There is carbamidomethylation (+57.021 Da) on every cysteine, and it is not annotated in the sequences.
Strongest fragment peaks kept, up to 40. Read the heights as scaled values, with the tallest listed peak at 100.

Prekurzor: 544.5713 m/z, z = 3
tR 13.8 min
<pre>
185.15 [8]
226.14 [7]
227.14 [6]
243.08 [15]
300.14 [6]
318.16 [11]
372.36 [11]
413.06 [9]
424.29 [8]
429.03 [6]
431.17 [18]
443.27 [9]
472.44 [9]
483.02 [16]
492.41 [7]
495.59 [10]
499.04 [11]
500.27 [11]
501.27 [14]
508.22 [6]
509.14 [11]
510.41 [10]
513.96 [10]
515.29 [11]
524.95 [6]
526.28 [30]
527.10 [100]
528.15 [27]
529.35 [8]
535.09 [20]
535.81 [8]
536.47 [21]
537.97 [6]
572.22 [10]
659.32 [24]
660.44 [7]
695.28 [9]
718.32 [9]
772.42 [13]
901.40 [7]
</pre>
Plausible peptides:
1. DSEDSAIPVSM[Oxidation]DGHR (90%)
Elemental formula: C64H102N20O28S
Calculated monoisotopic mass: 1630.6893 Da
Mass error: +1.7 ppm
Backbone bonds with an ion: 1 of 14
Measured neutral mass: 1630.692 Da
Stretches of unproven order: D1-S10, M11-R15
Fragment matches: b2-H2O or y3++ at 185.15, b4-H2O at 429.03, b10-H2O++ at 492.41, b10++ at 501.27, y6 or b7 at 718.32

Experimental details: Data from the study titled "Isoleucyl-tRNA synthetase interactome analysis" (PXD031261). The sample comes from Homo sapiens. The study maps the interactome of isoleucyl-tRNA synthetase (IARS1/IleRS) to see how it associates with the multi-synthetase complex and other proteins. Flag-tagged wild-type IleRS, a C-terminal-deleted IleRS and the UNE-I domain alone were expressed in HEK293T cells and affinity-purified for mass spectrometry. Anti-Flag M2 affinity purification from transiently transfected HEK293T lysates, Flag peptide elution, SDS-PAGE, in-gel trypsin digestion; EASY-nLC 1200 with PepMap C18 column coupled to Orbitrap Fusion Lumos; SEQUEST search. Conditions of this sample: strain: HEK293T; material: cells; extract: anti-Flag affinity purification eluate, in-gel tryptic digest. The protease used was trypsin. MS/MS on Orbitrap Fusion Lumos, fragmentation by CID. The fragment scans are low resolution (about ±0.5 m/z).